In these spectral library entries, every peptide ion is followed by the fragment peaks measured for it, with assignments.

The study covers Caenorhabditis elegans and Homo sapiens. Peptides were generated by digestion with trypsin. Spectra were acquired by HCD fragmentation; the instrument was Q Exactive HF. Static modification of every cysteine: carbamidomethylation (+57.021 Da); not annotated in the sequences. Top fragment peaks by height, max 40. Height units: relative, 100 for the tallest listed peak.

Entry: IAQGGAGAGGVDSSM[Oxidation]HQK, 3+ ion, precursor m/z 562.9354
129.066 32
129.102 79 "y1-H2O"
130.087 51 "y1-NH3"
136.076 39
141.066 27
147.113 75 "y1"
157.098 29
157.134 100 "a2"
166.053 45
175.119 41
183.077 30
185.129 72 "b2"
186.087 62 "internal GGA"
199.180 25
200.104 41 "internal AGA"
200.139 45
212.103 25
243.110 55 "internal QGG"
257.161 30 "y2-H2O"
258.145 35 "y2-NH3"
262.140 26
269.125 53
275.171 26 "y2"
286.151 42
297.120 43
314.147 41 "internal AQGG"
354.140 87
412.231 49 "y3"
425.180 29
531.236 54 "y10²⁺"
538.237 34
595.269 45 "y12²⁺"
646.295 24 "y5"
669.330 29 "y6-CH4SO"
733.331 52 "y6"
784.360 36 "y7-CH4SO"
848.358 78 "y7"
897.368 26
997.473 40 "y10-CH4SO"
1061.465 51 "y10"
ID confidence: 99%

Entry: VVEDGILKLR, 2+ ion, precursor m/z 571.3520
84.045 10 "immonium E-H2O"
84.081 13 "immonium K-NH3"
86.097 89 "immonium L/I"
101.072 9
102.055 9 "immonium E"
110.072 19
120.081 20
129.102 20
130.087 12
136.076 16
141.102 20
147.113 19
159.113 9
169.097 15
175.120 13 "y1"
183.150 11
185.165 100
187.108 20
211.145 6
213.160 21
234.145 5
244.165 5
258.145 17
288.082 5
303.214 5
401.166 5 "internal VEDG"
416.299 6 "y3"
465.276 11
486.790 18
514.811 7
529.382 12 "y4"
567.279 6
699.488 29 "y6"
762.440 6
770.406 8
801.449 10
814.518 15 "y7"
929.543 59
972.576 7
1028.619 7
ID confidence: 98%